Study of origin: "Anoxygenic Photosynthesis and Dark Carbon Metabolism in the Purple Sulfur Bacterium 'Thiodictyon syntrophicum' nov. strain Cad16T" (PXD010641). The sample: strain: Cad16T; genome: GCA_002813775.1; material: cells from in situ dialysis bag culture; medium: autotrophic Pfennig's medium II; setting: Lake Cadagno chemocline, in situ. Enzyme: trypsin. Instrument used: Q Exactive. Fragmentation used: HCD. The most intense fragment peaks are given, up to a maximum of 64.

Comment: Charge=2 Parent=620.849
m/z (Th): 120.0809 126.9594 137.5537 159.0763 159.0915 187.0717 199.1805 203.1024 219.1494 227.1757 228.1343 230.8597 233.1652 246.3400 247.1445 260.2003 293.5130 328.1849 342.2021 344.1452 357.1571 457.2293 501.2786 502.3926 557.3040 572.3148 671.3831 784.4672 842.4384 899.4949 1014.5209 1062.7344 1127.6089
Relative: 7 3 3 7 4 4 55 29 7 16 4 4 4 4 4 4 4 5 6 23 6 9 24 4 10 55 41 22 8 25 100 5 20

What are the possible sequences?
ILDDLVAATGPR
Probability correct: 99%

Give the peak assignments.
  501.2786 y5
  572.3148 y6
  671.3831 y7
  784.4672 y8
  899.4949 y9
  1014.5209 y10
  1127.6089 y11
  227.1757 b2
  342.2021 b3
  457.2293 b4
  199.1805 a2
  159.0763 internal TG
  328.1849 internal DLV
  344.1452 internal LDD

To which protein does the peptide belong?
NADPH-dependent 7-cyano-7-deazaguanine reductase (queF, A0A2K8U1Z0), residues 82 to 93.

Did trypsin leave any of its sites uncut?
No site was missed.

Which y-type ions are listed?
y5, y6, y7, y8, y9, y10 and y11.

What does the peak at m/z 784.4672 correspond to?
The identity of the m/z 784.4672 peak is y8: the last 8 residues (LVAATGPR), charge 1+.